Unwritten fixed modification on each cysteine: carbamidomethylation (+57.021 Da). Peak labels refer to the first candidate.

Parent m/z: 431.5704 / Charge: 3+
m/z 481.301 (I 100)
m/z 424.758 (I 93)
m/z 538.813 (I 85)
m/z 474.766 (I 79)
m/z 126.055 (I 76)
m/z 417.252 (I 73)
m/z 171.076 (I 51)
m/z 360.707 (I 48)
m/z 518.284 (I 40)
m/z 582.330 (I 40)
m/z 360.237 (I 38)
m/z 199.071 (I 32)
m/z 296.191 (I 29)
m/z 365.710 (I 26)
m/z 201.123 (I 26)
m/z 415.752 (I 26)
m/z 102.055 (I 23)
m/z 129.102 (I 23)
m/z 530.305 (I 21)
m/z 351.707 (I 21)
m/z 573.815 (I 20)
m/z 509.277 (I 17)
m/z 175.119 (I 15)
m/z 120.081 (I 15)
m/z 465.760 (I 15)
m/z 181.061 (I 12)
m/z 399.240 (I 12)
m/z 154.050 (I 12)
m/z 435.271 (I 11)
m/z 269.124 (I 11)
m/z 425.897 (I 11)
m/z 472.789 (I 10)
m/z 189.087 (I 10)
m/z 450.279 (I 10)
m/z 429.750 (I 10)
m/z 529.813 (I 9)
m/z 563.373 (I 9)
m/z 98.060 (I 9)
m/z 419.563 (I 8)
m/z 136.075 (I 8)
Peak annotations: y3 at 450.279; y5++ at 360.237; y6++ at 424.758; y7++ at 481.301; y8++ at 538.813; y9++ at 582.330; y1-H2O at 129.102; y6-H2O++ at 415.752; y7-NH3++ at 472.789; y8-H2O++ at 529.813; y8-NH3++ at 530.305; y9-NH3++ at 573.815; b2-H2O at 199.071; a1 at 102.055; a2 at 189.087; p-NH3+++ at 425.897; immonium F at 120.081
Hits: {"ESDLERLFRK": "99%"}
Calculated monoisotopic mass: 1291.6884 Da
Mass error: +0.7 ppm
Explained intensity: 48%
Bonds covered: 6 of 9
Measured neutral mass: 1291.689 Da
Residues the ladder does not order: R6-L7, F8-K10

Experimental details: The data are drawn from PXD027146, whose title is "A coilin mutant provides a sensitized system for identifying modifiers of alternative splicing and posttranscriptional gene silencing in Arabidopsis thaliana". Source species: Arabidopsis thaliana. Recorded for this sample: strain: Col-0; material: seedlings; time: 2 weeks old. Protease for the digest: trypsin. Instrument: Q Exactive, HCD.